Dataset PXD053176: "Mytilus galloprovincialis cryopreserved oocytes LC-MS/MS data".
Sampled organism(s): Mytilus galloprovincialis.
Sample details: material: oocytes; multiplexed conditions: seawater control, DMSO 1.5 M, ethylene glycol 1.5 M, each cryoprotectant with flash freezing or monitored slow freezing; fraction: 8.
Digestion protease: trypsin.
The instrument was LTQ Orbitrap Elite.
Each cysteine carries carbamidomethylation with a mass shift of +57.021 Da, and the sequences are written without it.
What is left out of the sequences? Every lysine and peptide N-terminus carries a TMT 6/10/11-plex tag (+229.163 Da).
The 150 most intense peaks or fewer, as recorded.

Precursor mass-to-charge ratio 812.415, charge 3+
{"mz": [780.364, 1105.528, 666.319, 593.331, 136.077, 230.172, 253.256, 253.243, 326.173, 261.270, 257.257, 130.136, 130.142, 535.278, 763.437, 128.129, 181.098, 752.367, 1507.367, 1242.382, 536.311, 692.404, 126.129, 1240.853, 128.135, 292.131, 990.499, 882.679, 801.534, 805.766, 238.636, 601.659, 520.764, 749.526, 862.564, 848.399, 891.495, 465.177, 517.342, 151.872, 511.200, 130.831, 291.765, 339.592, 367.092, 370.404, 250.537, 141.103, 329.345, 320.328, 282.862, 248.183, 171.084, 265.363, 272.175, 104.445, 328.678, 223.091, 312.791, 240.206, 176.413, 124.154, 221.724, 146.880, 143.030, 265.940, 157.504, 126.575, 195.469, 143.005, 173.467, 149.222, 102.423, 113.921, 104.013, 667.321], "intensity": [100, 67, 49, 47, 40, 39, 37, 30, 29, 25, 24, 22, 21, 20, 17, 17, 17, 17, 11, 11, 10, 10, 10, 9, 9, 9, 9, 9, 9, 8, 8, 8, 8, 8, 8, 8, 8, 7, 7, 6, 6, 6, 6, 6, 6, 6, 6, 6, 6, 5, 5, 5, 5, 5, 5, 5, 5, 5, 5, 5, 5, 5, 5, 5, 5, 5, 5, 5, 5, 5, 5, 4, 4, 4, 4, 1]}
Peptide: MSSMNPLDYIYQAVGCK - 99%
Monoisotopic mass: 2434.2101 Da
Intensity explained: 56%
Backbone bonds with an ion: 10 of 16
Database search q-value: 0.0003
Protein match: Poly [ADP-ribose] polymerase (MGAL_10B032600, A0A8B6CYA7)
Species: Mytilus galloprovincialis
Fragment matches: y2 536.311, y3 593.331, y4 692.404, y5 763.437, y6 891.495, b3 535.278, b4 666.319, b5 780.364, b7 990.499, b8 1105.528, a5 752.367, int YQ 292.131, int PLD 326.173, immonium Y 136.077, whole tag 230.172, tag reporter 126.129, tag reporter 128.129, tag reporter 128.135, tag reporter 130.136, tag reporter 130.142, b4 iso1 667.321